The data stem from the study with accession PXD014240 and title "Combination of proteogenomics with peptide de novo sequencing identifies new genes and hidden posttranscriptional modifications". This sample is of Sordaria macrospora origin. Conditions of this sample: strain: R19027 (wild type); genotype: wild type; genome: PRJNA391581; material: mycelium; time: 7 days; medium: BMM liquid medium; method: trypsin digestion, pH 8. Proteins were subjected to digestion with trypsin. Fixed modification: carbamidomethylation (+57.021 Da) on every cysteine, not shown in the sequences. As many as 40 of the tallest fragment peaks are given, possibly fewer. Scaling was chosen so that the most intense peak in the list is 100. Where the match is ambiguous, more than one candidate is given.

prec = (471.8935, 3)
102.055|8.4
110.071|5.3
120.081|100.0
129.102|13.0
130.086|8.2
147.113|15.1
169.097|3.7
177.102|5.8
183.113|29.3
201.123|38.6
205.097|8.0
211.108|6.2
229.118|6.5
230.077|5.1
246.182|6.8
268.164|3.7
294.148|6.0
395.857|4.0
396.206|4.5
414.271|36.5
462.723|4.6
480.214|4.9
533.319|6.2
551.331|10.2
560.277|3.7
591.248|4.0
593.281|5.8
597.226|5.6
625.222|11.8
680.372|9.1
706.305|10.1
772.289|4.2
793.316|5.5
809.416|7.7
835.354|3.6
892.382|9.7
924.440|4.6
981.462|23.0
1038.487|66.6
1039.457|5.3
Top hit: EVFGGDEEHPAVK
Reliability: 99%
Calculated monoisotopic mass: 1412.6572 Da
Matched intensity: 79%
Source protein: Sulfate adenylyltransferase (MET3, A0A8S8ZFK8)
Location: 133-145
Organism: Sordaria macrospora
Observed mass: 1412.659 Da
Stretches of unproven order: E1-V2, P10-A11
Marked peaks:
102.055 → a1
110.071 → immonium H
120.081 → immonium F
129.102 → y1-H2O
130.086 → y1-NH3
147.113 → y1
169.097 → PA internal
177.102 → FG-CO internal
201.123 → a2
205.097 → FG internal
211.108 → b2-H2O
229.118 → b2
230.077 → GGD internal
246.182 → y2
268.164 → PAV internal
395.857 → y11^3
396.206 → y7-H2O^2
414.271 → y4
462.723 → y8^2
551.331 → y5
593.281 → y11^2
680.372 → y6
809.416 → y7
924.440 → y8
981.462 → y9
1038.487 → y10